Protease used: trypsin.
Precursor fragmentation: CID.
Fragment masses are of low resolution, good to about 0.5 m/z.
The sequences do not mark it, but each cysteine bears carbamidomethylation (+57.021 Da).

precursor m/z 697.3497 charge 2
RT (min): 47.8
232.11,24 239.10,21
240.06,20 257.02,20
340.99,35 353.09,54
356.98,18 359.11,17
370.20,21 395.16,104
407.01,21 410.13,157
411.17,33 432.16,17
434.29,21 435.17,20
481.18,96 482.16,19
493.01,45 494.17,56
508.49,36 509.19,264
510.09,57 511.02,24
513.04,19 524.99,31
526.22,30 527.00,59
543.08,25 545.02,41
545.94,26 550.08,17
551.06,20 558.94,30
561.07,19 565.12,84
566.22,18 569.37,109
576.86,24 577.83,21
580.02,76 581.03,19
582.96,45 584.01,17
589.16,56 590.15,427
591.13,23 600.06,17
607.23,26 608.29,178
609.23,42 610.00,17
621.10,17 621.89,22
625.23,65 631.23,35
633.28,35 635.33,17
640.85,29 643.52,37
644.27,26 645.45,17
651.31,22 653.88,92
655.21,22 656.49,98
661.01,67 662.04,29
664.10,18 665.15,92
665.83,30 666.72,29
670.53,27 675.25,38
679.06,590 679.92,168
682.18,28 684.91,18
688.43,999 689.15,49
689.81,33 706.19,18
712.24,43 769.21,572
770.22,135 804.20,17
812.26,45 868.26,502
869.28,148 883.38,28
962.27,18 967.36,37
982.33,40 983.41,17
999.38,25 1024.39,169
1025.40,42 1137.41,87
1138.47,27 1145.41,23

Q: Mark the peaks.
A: 232.11 [y2 +GR] | 395.16 [y3 +M(diox)] | 494.17 [y4 +V] | 565.12 [y5 +A] | 712.24 [y6 +M(ox)] | 769.21 [y7 +G] | 868.26 [y8 +V] | 967.36 [y9 +V] | 1024.39 [y10 +G] | 1137.41 [y11 +I] | 569.37 [y11++] | 370.20 [b3 +QQI] | 526.22 [b5 +GV] | 625.23 [b6 +V] | 682.18 [b7 +G] | 999.38 [b10 +M(ox)AV] | 353.09 [b3-NH3] | 410.13 [b4-NH3] | 509.19 [b5-NH3] | 607.23 [b6-H2O] | 608.29 [b6-NH3] | 665.15 [b7-NH3] | 812.26 [b8-NH3] | 883.38 [b9-NH3] | 982.33 [b10-NH3] | 1145.41 [b11-NH3] | 688.43 [precursor-H2O++] | 411.17 [b4-NH3 iso1] | 510.09 [b5-NH3 iso1] | 566.22 [y5 iso1] | 609.23 [b6-NH3 iso1] | 770.22 [y7 iso1] | 869.28 [y8 iso1] | 983.41 [b10-NH3 iso1] | 1025.40 [y10 iso1] | 1138.47 [y11 iso1]

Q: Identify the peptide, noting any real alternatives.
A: QQIGVVGM(ox)AVM(diox)GR
Confidence: 90%
Also possible: none

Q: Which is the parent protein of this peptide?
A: 6-phosphogluconate dehydrogenase, decarboxylating (gnd, P00350), residues 4 to 16.

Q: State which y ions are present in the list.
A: y2, y3, y4, y5, y6, y7, y8, y9, y10 and y11.

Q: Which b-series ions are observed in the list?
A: b3, b5, b6, b7 and b10.

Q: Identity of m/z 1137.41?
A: What appears at m/z 1137.41 is y11, namely the last 11 residues (IGVVGMAVMGR), charge 1+.